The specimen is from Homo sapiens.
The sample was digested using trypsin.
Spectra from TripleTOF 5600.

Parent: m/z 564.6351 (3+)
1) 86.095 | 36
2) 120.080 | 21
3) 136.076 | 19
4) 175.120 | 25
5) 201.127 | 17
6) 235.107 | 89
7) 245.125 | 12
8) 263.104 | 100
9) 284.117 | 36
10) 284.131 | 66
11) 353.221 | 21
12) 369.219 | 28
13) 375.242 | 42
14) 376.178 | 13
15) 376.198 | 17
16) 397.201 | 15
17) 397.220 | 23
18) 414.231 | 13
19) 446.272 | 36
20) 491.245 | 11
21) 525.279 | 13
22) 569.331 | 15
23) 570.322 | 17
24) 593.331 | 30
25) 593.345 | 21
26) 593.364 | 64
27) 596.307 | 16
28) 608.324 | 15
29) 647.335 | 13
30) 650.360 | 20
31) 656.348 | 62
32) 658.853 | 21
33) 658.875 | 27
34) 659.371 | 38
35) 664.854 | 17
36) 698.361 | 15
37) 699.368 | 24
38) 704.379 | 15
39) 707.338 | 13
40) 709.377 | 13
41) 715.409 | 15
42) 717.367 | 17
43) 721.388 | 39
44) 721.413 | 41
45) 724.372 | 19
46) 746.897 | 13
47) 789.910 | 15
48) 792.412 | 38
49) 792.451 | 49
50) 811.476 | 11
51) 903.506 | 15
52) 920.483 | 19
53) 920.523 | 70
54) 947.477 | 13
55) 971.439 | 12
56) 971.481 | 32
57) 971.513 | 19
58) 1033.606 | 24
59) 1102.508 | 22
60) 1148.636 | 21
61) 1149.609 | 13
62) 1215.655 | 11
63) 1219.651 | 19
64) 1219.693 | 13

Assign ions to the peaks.
y1 = 175.120, y3 = 375.242, y4 = 446.272, y5 = 593.345, y6 = 721.388, y7 = 792.451, y8 = 920.483, y11 = 1219.651, y12(2+) = 658.853, b2 = 263.104, b9 = 971.481, y2-NH3 = 245.125, y6-NH3 = 704.379, a2 = 235.107, internal PADIQA = 596.307, Imm-L/I = 86.095, Imm-F = 120.080

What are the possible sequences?
DFLPADIQAQFAISR
Reliability: 99%

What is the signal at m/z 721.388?
At m/z 721.388 the ion is y6, which denotes the last 6 residues (QFAISR), charge 1+.